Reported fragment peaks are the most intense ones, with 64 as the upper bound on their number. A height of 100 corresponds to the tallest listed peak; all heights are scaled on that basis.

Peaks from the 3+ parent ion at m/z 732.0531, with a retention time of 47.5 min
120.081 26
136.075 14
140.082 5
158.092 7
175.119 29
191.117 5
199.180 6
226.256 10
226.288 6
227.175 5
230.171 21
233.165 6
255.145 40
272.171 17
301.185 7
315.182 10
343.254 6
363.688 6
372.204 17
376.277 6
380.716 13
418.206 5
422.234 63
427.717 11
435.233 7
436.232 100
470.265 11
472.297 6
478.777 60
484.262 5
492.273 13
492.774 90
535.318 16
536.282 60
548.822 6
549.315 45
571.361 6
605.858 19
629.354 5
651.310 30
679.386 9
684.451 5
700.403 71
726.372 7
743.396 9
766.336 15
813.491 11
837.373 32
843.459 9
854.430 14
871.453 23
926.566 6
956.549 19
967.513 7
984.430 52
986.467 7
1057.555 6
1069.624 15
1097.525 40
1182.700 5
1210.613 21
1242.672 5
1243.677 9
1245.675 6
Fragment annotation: 120.081 (imm F); 136.075 (imm Y); 158.092 (y1-NH3); 175.119 (y1); 199.180 (int(LI-CO)); 227.175 (int(LI)); 230.171 (whole tag); 255.145 (y2-NH3); 272.171 (y2); 315.182 (b3²⁺); 363.688 (b4-NH3²⁺); 372.204 (b4²⁺); 418.206 (y3-NH3); 427.717 (b5-NH3²⁺); 435.233 (y3); 436.232 (b5²⁺); 484.262 (b6-NH3²⁺); 492.774 (b6²⁺); 536.282 (y4); 549.315 (b7²⁺); 605.858 (b8²⁺); 629.354 (b3); 651.310 (y5); 679.386 (b9²⁺); 726.372 (y12²⁺); 743.396 (b4); 766.336 (y6); 837.373 (y7); 843.459 (a5); 854.430 (b5-NH3); 871.453 (b5); 967.513 (b6-NH3); 1097.525 (y9); 1210.613 (y10)
Top candidate: [TMT6plex]-RNENQLIIFADDTYPR, very strong
Calculated mass: 2193.1381 Da; Mass error: -0.3 ppm; Cleavages seen: 13 of 15; Taxon: Homo sapiens; Neutral mass: 2193.137 Da

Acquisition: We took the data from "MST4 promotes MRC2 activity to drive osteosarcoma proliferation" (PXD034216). Taxon: Homo sapiens. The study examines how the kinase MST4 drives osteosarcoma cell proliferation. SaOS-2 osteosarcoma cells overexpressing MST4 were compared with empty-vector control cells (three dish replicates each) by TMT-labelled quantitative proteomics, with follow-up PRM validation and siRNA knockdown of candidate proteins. Recorded for this sample: strain: SaOS-2; material: osteosarcoma cells; tmt mix: MST4 overexpression and empty vector control, three replicates each. Digestion of the proteins employed trypsin. Instrument: Orbitrap Fusion (fragmentation by HCD).